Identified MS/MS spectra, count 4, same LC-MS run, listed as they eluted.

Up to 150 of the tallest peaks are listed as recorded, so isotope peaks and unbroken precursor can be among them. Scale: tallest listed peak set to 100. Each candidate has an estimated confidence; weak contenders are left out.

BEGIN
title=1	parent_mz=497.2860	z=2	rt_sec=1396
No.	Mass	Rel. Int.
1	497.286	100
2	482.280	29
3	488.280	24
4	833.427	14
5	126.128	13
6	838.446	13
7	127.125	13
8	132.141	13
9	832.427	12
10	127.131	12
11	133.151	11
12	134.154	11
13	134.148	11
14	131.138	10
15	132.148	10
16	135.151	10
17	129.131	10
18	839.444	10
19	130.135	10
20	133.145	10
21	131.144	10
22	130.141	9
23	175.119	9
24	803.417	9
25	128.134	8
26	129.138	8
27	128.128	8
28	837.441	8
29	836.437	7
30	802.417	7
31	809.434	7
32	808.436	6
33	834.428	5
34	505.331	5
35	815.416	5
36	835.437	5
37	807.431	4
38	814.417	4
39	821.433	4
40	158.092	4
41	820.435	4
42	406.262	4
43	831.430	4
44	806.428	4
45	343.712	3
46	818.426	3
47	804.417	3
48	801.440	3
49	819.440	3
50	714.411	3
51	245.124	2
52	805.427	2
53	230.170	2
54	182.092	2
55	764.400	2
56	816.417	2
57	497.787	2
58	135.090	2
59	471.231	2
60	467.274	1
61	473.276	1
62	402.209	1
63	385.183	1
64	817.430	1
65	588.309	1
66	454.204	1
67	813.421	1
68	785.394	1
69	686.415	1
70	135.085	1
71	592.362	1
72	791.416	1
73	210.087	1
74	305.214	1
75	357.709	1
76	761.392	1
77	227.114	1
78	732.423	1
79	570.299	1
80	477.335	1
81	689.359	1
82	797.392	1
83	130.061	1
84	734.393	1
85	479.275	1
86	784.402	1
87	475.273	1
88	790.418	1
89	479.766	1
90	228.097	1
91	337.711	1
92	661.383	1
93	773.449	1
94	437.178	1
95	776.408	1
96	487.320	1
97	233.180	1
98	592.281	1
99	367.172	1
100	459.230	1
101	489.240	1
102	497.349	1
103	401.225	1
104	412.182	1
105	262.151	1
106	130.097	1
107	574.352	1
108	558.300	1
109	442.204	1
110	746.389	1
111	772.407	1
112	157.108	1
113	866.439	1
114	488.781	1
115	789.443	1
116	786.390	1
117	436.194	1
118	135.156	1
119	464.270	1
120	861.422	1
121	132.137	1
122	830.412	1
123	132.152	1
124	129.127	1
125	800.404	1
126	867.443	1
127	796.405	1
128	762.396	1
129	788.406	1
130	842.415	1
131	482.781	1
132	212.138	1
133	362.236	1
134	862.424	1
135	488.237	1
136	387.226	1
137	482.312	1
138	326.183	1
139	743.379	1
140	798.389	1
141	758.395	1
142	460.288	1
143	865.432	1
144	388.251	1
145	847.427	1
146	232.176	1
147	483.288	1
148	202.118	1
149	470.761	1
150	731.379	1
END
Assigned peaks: y(1) +R at 175.119 | y(2) +S at 262.151 | y(4) +S(-18.01)A at 402.209 | y(5) +S at 489.240 | y(5)++ at 245.124 | y(6) +V at 588.309 | b(1) +(+304.21)-T at 406.262 | b(2) +V at 505.331 | b(3) +S at 592.362 | b(4) +S(-18.01) at 661.383 | b(5) +A at 732.423 | y(1)-H2O at 157.108 | y(1)-NH3 at 158.092 | y(4)-NH3 at 385.183 | y(5)-H2O at 471.231 | y(6)-H2O at 570.299 | b(2)-H2O at 487.320 | b(3)-H2O at 574.352 | b(5)-H2O at 714.411 | b(6)-H2O at 801.440 | a(2) at 477.335 | p-H2O++ at 488.280 | p++ at 497.286 | int. SS(-18.01)A-H2O at 210.087 | int. SS(-18.01)A at 228.097 | intact tag at 305.214 | reporter ion at 126.128 | reporter ion at 127.125 | reporter ion at 127.131 | reporter ion at 128.128 | reporter ion at 128.134 | reporter ion at 129.127 | reporter ion at 129.131 | reporter ion at 129.138 | reporter ion at 130.135 | reporter ion at 130.141 | reporter ion at 131.138 | reporter ion at 131.144 | reporter ion at 132.137 | reporter ion at 132.141 | reporter ion at 132.148 | reporter ion at 132.152 | reporter ion at 133.145 | reporter ion at 133.151 | reporter ion at 134.148 | reporter ion at 134.154 | reporter ion at 135.151 | reporter ion at 135.156 | p-H2O++ M+1 at 488.781 | p++ M+1 at 497.787
Sequence: (+304.21)-TVSS(-18.01)ASR
Confidence: 90%
From protein: Electrogenic sodium bicarbonate cotransporter 1 (SLC4A4, Q9Y6R1); Precursor neutral mass: 992.557 Da

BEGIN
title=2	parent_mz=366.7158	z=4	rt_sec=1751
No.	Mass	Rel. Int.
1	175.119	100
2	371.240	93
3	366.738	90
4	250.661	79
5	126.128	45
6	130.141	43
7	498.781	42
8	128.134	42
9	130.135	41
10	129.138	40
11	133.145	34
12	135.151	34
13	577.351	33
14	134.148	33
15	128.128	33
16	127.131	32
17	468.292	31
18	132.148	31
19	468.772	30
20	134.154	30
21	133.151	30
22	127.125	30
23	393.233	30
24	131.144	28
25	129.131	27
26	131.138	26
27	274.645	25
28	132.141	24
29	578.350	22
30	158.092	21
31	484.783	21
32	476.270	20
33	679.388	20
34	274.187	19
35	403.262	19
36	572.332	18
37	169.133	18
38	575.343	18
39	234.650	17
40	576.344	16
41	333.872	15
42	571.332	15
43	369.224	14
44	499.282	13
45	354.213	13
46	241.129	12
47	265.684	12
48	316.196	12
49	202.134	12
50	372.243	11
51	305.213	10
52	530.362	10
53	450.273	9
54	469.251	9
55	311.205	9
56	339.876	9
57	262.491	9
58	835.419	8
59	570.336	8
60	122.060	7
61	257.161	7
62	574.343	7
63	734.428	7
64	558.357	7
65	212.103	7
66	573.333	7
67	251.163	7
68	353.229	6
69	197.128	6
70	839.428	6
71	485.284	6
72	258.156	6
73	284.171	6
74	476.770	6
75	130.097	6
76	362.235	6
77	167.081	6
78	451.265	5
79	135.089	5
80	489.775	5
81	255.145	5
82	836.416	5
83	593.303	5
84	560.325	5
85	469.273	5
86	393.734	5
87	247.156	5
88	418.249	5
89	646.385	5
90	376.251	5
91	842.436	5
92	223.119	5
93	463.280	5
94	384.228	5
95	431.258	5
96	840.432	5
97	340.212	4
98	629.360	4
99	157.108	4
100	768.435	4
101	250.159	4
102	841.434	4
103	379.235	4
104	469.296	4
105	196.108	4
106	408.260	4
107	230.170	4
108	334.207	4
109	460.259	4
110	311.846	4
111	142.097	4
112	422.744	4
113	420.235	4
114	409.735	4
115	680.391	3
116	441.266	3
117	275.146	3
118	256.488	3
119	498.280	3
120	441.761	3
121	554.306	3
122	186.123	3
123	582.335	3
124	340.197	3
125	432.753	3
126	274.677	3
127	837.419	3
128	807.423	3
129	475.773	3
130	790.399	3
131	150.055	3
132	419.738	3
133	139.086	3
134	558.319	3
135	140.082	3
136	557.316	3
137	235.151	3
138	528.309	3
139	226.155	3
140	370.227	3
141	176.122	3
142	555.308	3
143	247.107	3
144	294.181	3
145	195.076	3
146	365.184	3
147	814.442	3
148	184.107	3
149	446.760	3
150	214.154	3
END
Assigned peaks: y(1) +R at 175.119 | y(2) +V at 274.187 | y(3) +P at 371.240 | y(3)++ at 186.123 | y(4) +P at 468.292 | y(4)++ at 234.650 | y(5) +N at 582.335 | y(6) +P at 679.388 | y(6)++ at 340.197 | y(7)++ +R at 418.249 | y(8)++ +T at 468.772 | b(1) +(+304.21)-G at 362.235 | b(2) +S(-18.01) at 431.258 | b(3) +P at 528.309 | b(4) +T at 629.360 | b(5)++ +R at 393.233 | b(6)++ +P at 441.761 | b(7)++ +N at 498.781 | y(1)-H2O at 157.108 | y(1)-NH3 at 158.092 | y(2)-NH3 at 257.161 | y(3)-H2O at 353.229 | y(3)-NH3 at 354.213 | y(4)-NH3 at 451.265 | y(7)-NH3++ at 409.735 | y(8)-NH3++ at 460.259 | b(5)-NH3 at 768.435 | b(5)-H2O++ at 384.228 | b(6)-H2O++ at 432.753 | b(7)-H2O++ at 489.775 | a(2) at 403.262 | int. S(-18.01)P-CO at 139.086 | int. S(-18.01)P at 167.081 | int. PV-CO at 169.133 | int. PN-CO at 184.107 | int. PV at 197.128 | int. PN at 212.103 | int. TR at 258.156 | int. PPV at 294.181 | int. TRPN at 469.251 | intact tag at 305.213 | reporter ion at 126.128 | reporter ion at 127.125 | reporter ion at 127.131 | reporter ion at 128.128 | reporter ion at 128.134 | reporter ion at 129.131 | reporter ion at 129.138 | reporter ion at 130.135 | reporter ion at 130.141 | reporter ion at 131.138 | reporter ion at 131.144 | reporter ion at 132.141 | reporter ion at 132.148 | reporter ion at 133.145 | reporter ion at 133.151 | reporter ion at 134.148 | reporter ion at 134.154 | reporter ion at 135.151 | y(1) M+1 at 176.122 | y(4)++ M+1 at 235.151 | y(3) M+1 at 372.243 | b(5)++ M+1 at 393.734 | y(8)++ M+1 at 469.273 | b(7)++ M+1 at 499.282 | y(6) M+1 at 680.391
Sequence: (+304.21)-GS(-18.01)PTRPNPPVR
Confidence: 85%
Other possibilities: another sequence or form - 15%
From protein: Dihydropyrimidinase-related protein 3 (DPYSL3, Q14195); Precursor neutral mass: 1462.834 Da

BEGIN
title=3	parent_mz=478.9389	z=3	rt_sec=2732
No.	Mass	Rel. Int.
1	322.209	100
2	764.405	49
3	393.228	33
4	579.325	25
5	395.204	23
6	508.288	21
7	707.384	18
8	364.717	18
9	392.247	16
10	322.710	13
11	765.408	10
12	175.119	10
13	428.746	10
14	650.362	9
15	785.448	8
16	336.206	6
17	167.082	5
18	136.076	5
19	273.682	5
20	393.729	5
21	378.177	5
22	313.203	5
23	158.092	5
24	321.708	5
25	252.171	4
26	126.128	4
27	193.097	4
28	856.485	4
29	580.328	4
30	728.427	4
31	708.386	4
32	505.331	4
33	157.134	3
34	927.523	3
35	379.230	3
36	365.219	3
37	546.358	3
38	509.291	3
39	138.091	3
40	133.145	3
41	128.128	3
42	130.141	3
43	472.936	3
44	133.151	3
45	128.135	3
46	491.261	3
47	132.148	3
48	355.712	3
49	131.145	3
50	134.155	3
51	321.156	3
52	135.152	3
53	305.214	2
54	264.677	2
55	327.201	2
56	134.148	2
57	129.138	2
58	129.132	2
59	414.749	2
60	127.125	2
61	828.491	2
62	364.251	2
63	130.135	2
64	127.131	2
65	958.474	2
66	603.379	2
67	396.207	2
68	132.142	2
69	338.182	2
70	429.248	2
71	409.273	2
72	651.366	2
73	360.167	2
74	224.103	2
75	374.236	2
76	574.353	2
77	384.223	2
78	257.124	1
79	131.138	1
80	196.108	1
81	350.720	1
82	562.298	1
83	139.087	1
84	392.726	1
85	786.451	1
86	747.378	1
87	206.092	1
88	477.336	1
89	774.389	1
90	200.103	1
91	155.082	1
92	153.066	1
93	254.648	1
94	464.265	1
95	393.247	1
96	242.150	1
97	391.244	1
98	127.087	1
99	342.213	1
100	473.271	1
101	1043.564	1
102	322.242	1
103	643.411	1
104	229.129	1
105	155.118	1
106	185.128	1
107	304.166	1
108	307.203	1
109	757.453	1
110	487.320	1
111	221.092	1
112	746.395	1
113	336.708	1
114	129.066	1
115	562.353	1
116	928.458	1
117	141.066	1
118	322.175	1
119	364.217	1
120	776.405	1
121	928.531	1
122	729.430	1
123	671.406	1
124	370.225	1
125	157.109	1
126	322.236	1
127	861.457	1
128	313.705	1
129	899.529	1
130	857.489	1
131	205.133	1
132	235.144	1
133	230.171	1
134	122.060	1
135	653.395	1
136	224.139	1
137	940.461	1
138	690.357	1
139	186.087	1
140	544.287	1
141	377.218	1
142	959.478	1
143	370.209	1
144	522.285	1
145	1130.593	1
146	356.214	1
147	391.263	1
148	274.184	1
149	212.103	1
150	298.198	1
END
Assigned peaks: y(1) +R at 175.119 | y(2) +Y at 338.182 | y(3) +G at 395.204 | y(4) +L at 508.288 | y(4)++ at 254.648 | y(5) +A at 579.325 | y(6) +A at 650.362 | y(7) +G at 707.384 | y(8) +G at 764.405 | y(9) +P at 861.457 | y(11) +LS(-18.01) at 1043.564 | y(11)++ at 522.285 | b(1) +(+304.21)-S at 392.247 | b(2) +L at 505.331 | b(3) +S(-18.01) at 574.353 | b(4) +P at 671.406 | b(5) +G at 728.427 | b(6) +G at 785.448 | b(7) +A at 856.485 | b(8) +A at 927.523 | y(1)-H2O at 157.109 | y(1)-NH3 at 158.092 | y(2)-NH3 at 321.156 | y(3)-NH3 at 378.177 | y(4)-NH3 at 491.261 | y(5)-NH3 at 562.298 | y(7)-NH3 at 690.357 | y(8)-NH3 at 747.378 | b(2)-H2O at 487.320 | b(4)-H2O at 653.395 | a(1) at 364.251 | a(2) at 477.336 | a(3) at 546.358 | a(4) at 643.411 | a(6) at 757.453 | a(7) at 828.491 | a(8) at 899.529 | p-H2O+++ at 472.936 | int. PG-CO at 127.087 | int. GA at 129.066 | int. S(-18.01)P-CO at 139.087 | int. PG at 155.082 | int. AL-CO at 157.134 | int. S(-18.01)P at 167.082 | int. AL at 185.128 | int. GGA at 186.087 | int. GY-CO at 193.097 | int. GAA at 200.103 | int. S(-18.01)PG-H2O at 206.092 | int. PGG at 212.103 | int. GY at 221.092 | int. S(-18.01)PG at 224.103 | int. ALG at 242.150 | int. GGAA at 257.124 | immonium Y at 136.076 | intact tag at 305.214 | reporter ion at 126.128 | reporter ion at 127.125 | reporter ion at 127.131 | reporter ion at 128.128 | reporter ion at 128.135 | reporter ion at 129.132 | reporter ion at 129.138 | reporter ion at 130.135 | reporter ion at 130.141 | reporter ion at 131.138 | reporter ion at 131.145 | reporter ion at 132.142 | reporter ion at 132.148 | reporter ion at 133.145 | reporter ion at 133.151 | reporter ion at 134.148 | reporter ion at 134.155 | reporter ion at 135.152 | b(1) M+1 at 393.247 | y(3) M+1 at 396.207 | p-H2O+++ M+1 at 473.271 | y(4) M+1 at 509.291 | y(5) M+1 at 580.328 | y(6) M+1 at 651.366 | y(7) M+1 at 708.386 | b(5) M+1 at 729.430 | y(8) M+1 at 765.408 | b(6) M+1 at 786.451 | b(7) M+1 at 857.489 | b(8) M+1 at 928.531
Sequence: (+304.21)-SLS(-18.01)PGGAALGYR
Confidence: 90%
From protein: RNA-binding protein 15 (RBM15, Q96T37); Precursor neutral mass: 1433.795 Da

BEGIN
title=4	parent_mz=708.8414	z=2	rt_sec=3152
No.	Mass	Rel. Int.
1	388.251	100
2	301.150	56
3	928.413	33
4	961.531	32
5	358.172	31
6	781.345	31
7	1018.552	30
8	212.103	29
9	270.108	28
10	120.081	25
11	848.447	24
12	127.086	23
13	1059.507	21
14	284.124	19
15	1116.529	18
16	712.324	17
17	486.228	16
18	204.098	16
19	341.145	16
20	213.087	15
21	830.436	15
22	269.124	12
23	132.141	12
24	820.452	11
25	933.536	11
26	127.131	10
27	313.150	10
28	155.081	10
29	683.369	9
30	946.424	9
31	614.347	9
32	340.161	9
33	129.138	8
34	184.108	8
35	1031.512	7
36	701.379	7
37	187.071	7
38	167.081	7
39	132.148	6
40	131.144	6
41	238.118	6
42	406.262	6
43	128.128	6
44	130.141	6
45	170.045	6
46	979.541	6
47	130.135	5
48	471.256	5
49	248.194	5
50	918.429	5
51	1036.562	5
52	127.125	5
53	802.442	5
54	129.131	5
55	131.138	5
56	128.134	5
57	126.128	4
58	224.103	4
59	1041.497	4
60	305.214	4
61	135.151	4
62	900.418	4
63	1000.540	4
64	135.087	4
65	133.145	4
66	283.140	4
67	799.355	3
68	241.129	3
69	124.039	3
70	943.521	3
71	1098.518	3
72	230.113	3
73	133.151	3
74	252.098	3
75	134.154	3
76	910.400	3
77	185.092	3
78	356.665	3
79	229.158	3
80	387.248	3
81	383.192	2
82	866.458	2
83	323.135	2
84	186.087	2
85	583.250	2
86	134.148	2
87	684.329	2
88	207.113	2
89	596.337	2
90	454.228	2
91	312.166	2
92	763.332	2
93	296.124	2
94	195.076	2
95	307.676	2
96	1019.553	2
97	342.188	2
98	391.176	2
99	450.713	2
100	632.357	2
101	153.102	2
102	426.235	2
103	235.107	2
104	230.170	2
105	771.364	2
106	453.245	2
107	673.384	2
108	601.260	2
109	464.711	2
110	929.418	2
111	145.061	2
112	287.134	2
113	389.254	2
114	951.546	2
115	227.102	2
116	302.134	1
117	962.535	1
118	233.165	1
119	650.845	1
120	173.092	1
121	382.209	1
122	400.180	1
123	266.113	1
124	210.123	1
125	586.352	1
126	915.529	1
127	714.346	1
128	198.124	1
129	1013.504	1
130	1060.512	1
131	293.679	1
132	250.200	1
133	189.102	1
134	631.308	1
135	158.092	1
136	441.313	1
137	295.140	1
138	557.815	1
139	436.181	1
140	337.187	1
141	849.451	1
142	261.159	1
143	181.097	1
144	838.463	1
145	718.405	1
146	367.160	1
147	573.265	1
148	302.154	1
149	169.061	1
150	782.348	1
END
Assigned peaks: y(2) +NA at 204.098 | y(3) +P at 301.150 | y(4) +G at 358.172 | y(5) +L at 471.256 | b(1) +(+304.21)-T(+79.97) at 486.228 | b(3) +PE at 712.324 | b(4) +S at 799.355 | b(5) +F at 946.424 | b(6) +L at 1059.507 | b(7) +G at 1116.529 | y(2)-H2O at 186.087 | y(2)-NH3 at 187.071 | y(3)-H2O at 283.140 | y(3)-NH3 at 284.124 | y(4)-H2O at 340.161 | y(4)-NH3 at 341.145 | y(5)-NH3 at 454.228 | b(3)-H3PO4 at 614.347 | b(4)-H3PO4 at 701.379 | b(4)-H2O at 781.345 | b(5)-H3PO4 at 848.447 | b(5)-H2O at 928.413 | b(6)-H3PO4 at 961.531 | b(6)-H2O at 1041.497 | b(7)-H3PO4 at 1018.552 | b(7)-H2O at 1098.518 | a(3) at 684.329 | a(4) at 771.364 | a(5) at 918.429 | a(6) at 1031.512 | int. GP-CO at 127.086 | int. GP at 155.081 | int. PN-CO at 184.108 | int. SF-CO at 207.113 | int. PN at 212.103 | int. PE at 227.102 | int. FL-CO at 233.165 | int. SF at 235.107 | int. FL at 261.159 | int. GPN at 269.124 | int. LGPN at 382.209 | int. PESFLG at 631.308 | immonium F at 120.081 | intact tag at 305.214 | reporter ion at 126.128 | reporter ion at 127.125 | reporter ion at 127.131 | reporter ion at 128.128 | reporter ion at 128.134 | reporter ion at 129.131 | reporter ion at 129.138 | reporter ion at 130.135 | reporter ion at 130.141 | reporter ion at 131.138 | reporter ion at 131.144 | reporter ion at 132.141 | reporter ion at 132.148 | reporter ion at 133.145 | reporter ion at 133.151 | reporter ion at 134.148 | reporter ion at 134.154 | reporter ion at 135.151 | y(3) M+1 at 302.154 | b(4)-H2O M+1 at 782.348 | b(5)-H3PO4 M+1 at 849.451 | b(5)-H2O M+1 at 929.418 | b(6)-H3PO4 M+1 at 962.535 | b(7)-H3PO4 M+1 at 1019.553 | b(6) M+1 at 1060.512
Sequence: (+304.21)-T(+79.97)PESFLGPNA
Confidence: 99%
Precursor neutral mass: 1415.668 Da

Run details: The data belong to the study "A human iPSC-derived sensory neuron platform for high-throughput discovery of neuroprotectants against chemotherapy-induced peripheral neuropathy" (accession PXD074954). The sample is from Homo sapiens. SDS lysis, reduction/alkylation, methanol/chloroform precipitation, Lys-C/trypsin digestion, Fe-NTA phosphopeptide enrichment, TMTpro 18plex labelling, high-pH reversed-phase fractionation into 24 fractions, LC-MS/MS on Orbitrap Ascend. Digestion protease: trypsin. Spectra were recorded on Orbitrap Ascend using HCD fragmentation.